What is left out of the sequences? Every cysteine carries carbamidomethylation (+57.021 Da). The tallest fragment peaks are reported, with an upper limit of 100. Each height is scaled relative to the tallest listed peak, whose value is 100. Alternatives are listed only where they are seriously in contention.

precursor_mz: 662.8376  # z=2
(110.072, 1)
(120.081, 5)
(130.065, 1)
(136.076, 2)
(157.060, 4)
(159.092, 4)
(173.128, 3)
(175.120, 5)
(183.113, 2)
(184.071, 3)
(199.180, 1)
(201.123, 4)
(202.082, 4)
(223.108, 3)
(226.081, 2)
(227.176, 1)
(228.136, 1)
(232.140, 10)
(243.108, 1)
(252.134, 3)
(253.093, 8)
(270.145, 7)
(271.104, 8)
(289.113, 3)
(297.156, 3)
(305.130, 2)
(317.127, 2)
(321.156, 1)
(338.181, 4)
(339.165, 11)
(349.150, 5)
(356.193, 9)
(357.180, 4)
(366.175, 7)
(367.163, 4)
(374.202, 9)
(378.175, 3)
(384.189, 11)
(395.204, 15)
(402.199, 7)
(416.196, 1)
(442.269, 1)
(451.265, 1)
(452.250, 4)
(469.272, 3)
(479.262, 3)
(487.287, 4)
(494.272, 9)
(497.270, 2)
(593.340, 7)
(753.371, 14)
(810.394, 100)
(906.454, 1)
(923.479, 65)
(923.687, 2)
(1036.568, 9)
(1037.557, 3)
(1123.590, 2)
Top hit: GGSSLLGCVVYGR (confidence 0.99)
Precursor mass error: +0.1 ppm
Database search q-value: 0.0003
Peptide ends: one end was not made by the enzyme
Peaks accounted for:
- imm. Y, 136.08
- internal SL-CO, 173.13
- y1, 175.12
- internal SL-H2O, 183.11
- b3-H2O, 184.07
- internal LL-CO, 199.18
- internal SL, 201.12
- b3, 202.08
- internal LL, 227.18
- y2, 232.14
- b4-H2O, 271.10
- b4, 289.11
- internal GCV, 317.13
- a5, 374.20
- y3-NH3, 378.18
- b5-H2O, 384.19
- y3, 395.20
- b5, 402.20
- internal GCVV, 416.20
- y4, 494.27
- b6-H2O, 497.27
- y5, 593.34
- y6, 753.37
- y7, 810.39
- y8-NH3, 906.45
- y8, 923.48
- y9, 1036.57
- y10, 1123.59

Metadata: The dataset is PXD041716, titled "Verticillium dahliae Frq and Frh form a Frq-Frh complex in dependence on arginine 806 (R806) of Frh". Sampled organism(s): Verticillium dahliae JR2. The sample: strain: JR2; material: mycelium; medium: simulated xylem medium; time: 2 days; extract: GFP pull-down eluate. The protease here was trypsin. MS/MS acquired on Q Exactive HF. The peak lists were processed by MaxQuant, which moves fragments of known charge to their 1+ m/z.